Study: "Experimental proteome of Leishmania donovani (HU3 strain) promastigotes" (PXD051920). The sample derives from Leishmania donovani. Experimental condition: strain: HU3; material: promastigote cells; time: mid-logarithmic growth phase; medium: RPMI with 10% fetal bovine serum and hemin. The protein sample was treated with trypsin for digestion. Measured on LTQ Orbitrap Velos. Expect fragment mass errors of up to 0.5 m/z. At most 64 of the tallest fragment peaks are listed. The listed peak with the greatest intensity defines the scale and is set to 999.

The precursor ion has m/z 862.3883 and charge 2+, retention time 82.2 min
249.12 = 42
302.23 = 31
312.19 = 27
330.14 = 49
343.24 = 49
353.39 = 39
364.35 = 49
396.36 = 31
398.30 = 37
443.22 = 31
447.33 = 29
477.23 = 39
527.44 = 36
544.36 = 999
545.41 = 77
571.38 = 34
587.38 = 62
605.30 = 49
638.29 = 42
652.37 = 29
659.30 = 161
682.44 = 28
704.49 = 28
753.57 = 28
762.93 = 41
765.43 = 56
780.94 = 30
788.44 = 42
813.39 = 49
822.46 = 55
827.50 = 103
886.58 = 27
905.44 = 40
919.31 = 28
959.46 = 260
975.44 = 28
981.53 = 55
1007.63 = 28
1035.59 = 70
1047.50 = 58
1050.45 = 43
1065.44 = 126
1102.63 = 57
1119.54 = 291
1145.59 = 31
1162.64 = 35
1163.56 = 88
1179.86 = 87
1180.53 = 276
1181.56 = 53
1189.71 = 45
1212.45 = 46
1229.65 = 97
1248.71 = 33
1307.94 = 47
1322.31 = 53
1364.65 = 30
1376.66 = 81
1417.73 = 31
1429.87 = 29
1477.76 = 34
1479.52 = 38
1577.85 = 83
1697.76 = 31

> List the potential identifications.
#1 LSFEQC(cam)NGEDPSNVK 99%

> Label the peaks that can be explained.
330.14 [b3-H2O+] | 343.24 [y3-NH3+] | 447.33 [y4+] | 477.23 [b4+] | 544.36 [y5+] | 545.41 [y5+ iso1] | 587.38 [b5-H2O+] | 605.30 [b5+] | 659.30 [y6+] | 765.43 [b6+] | 788.44 [y7+] | 827.50 [y8-H2O+] | 959.46 [y9+] | 1047.50 [b9-H2O+] | 1065.44 [b9+] | 1119.54 [y10+] | 1162.64 [b10-H2O+] | 1163.56 [b10-NH3+] | 1180.53 [b10+] | 1181.56 [b10+ iso1] | 1229.65 [y11-H2O+] | 1364.65 [b12+] | 1376.66 [y12+] | 1577.85 [b14+]

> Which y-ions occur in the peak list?
y4, y5, y6, y7, y9, y10 and y12.

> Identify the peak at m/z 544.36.
The peak at m/z 544.36 is the ion y5+, which here means the last 5 residues (PSNVK), charge 1+.